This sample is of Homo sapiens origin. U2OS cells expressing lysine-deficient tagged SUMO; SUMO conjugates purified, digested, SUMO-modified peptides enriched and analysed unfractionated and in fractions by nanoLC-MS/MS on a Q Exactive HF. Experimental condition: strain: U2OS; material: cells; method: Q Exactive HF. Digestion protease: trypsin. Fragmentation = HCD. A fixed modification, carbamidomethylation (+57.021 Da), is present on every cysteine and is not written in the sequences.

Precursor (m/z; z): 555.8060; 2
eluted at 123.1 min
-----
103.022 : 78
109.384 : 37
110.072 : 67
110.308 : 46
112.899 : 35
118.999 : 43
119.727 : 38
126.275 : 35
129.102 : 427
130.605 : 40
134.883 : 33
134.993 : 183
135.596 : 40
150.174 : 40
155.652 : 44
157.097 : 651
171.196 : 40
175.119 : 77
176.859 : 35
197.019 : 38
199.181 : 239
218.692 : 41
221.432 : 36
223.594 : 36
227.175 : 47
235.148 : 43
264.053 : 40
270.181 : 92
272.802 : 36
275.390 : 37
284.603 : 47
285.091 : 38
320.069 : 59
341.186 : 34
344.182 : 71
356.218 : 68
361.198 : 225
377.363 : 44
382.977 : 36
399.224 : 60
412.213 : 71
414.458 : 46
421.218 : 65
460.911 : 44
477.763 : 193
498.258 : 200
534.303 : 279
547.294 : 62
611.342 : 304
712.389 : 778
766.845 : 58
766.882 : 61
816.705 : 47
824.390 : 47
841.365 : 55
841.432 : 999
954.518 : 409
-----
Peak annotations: 175.119 [y_1], 361.198 [y_2], 498.258 [y_3], 611.342 [y_4], 712.389 [y_5], 841.432 [y_6], 421.218 [y_6^2], 954.518 [y_7], 477.763 [y_7^2], 157.097 [b_1], 270.181 [b_2], 399.224 [b_3], 412.213 [y_6-H2O^2], 129.102 [a_1], 547.294 [prec-NH3^2], 344.182 [int. LET], 110.072 [imm H]
Likeliest peptide: [+43.0058]-LLETIHWR
How sure: 99%
Mods: carbamylation on the N-terminus; Error: -0.7 ppm; Protein: Zinc finger MYM-type protein 3 (ZMYM3, Q14202); Measured neutral mass: 1109.597 Da; Order not fixed by the main ion series: none